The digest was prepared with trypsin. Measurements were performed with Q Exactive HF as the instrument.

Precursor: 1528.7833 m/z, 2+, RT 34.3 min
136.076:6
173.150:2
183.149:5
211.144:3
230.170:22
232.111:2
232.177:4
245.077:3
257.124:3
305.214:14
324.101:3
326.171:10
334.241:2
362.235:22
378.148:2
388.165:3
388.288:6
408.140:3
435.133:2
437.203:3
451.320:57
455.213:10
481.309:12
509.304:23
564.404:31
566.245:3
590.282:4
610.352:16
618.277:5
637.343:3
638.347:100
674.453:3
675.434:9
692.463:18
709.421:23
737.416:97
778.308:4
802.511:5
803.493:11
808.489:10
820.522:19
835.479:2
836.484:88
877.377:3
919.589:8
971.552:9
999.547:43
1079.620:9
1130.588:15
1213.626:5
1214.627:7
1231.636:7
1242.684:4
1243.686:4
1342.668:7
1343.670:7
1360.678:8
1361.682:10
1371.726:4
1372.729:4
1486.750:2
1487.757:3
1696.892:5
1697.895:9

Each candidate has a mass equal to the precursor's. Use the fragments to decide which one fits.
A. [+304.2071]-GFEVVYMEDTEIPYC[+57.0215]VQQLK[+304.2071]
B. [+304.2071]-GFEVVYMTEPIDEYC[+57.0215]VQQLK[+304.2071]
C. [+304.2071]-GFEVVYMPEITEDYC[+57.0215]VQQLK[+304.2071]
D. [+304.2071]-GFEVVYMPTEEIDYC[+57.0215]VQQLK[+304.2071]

Option B: [+304.2071]-GFEVVYMTEPIDEYC[+57.0215]VQQLK[+304.2071].

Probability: 99%
Labelled peaks: [(638.347, "b(3)"), (737.416, "b(4)"), (836.484, "b(5)"), (451.320, "y(1)"), (999.547, "b(6)"), (564.404, "y(2)"), (509.304, "b(2)"), (709.421, "a(4)"), (362.235, "b(1)"), (820.522, "y(4)"), (692.463, "y(3)"), (610.352, "a(3)"), (1130.588, "b(7)"), (305.214, "tag ion"), (481.309, "a(2)"), (803.493, "y(4)-NH3"), (326.171, "int. PID"), (455.213, "int. EPID"), (808.489, "a(5)"), (1361.682, "b(9) 13C"), (1697.895, "y(11) 13C"), (1079.620, "y(6)"), (971.552, "a(6)"), (675.434, "y(3)-NH3"), (919.589, "y(5)"), (1360.678, "b(9)"), (1231.636, "b(8)"), (1343.670, "b(9)-H2O 13C"), (1342.668, "b(9)-H2O"), (1214.627, "b(8)-H2O 13C"), (136.076, "imm. Y"), (1696.892, "y(11)"), (1213.626, "b(8)-H2O"), (618.277, "int. PIDEY"), (183.149, "int. PI-CO"), (802.511, "y(4)-H2O"), (1243.686, "y(7) 13C"), (778.308, "int. PIDEYC[+57.0215]"), (1242.684, "y(7)"), (1372.729, "y(8) 13C"), (1371.726, "y(8)"), (674.453, "y(3)-H2O"), (1487.757, "y(9) 13C"), (408.140, "int. DEY"), (245.077, "int. DE"), (324.101, "int. YC[+57.0215]"), (257.124, "int. QQ"), (211.144, "int. PI"), (388.165, "int. C[+57.0215]VQ"), (1486.750, "y(9)"), (334.241, "a(1)")]